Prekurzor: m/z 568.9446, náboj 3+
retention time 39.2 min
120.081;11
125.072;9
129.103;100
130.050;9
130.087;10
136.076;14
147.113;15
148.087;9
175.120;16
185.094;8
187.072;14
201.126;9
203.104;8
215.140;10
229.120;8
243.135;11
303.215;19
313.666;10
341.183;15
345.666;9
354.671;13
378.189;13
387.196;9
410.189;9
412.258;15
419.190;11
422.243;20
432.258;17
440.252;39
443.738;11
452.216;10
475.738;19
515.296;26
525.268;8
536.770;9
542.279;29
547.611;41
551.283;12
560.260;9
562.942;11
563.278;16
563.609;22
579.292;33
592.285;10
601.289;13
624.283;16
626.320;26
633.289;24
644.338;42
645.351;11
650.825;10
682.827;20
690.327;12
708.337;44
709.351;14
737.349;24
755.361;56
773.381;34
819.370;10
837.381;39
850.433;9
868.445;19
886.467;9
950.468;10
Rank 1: [Gln->pyro-Glu]-QTKVEGELEEM[Oxidation]ERK
ID confidence: 99%
Close rivals: nothing close
Formula: C70H117N19O28S
Monoisotopic mass: 1703.8036 Da
Matched intensity: 86%
Cleavages seen: 10 of 13
Interpreted peaks: 129.103 y1-18, 130.087 y1-17, 147.113 y1, 185.094 a2, 187.072 internal EG, 201.126 internal VE-28, 215.140 internal EL-28, 229.120 internal VE, 243.135 internal EL, 303.215 y2, 313.666 b6^2+, 341.183 b3, 345.666 y5-18^2+, 354.671 y5^2+, 378.189 b7^2+, 387.196 y6-64^2+, 410.189 y6-18^2+, 412.258 a4, 419.190 y6^2+, 422.243 b4-18, 432.258 y3, 440.252 b4, 443.738 y7-64^2+, 475.738 y7^2+, 515.296 y4-64, 547.611 parent-64^3+, 551.283 b5-18, 560.260 y9-17^2+, 562.942 parent-18^3+, 563.278 parent-18^3+ isotope, 563.609 parent-18^3+ 2nd isotope, 579.292 y4, 601.289 y10-64^2+, 624.283 y10-18^2+, 626.320 b6, 633.289 y10^2+, 644.338 y5-64, 650.825 y11-64^2+, 682.827 y11^2+, 690.327 y5-18, 708.337 y5, 737.349 b7-18, 755.361 b7, 773.381 y6-64, 819.370 y6-18, 837.381 y6, 850.433 b8-18, 868.445 b8, 886.467 y7-64, 950.468 y7

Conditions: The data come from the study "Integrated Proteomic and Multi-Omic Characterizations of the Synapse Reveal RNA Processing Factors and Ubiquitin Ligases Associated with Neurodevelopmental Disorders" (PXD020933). Species in the dataset: Homo sapiens and Mus musculus. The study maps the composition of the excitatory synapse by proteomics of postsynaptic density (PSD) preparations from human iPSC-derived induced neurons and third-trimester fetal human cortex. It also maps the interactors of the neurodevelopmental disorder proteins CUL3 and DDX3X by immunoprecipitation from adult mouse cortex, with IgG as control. Digestion protease: trypsin. These are HCD spectra acquired on Q Exactive.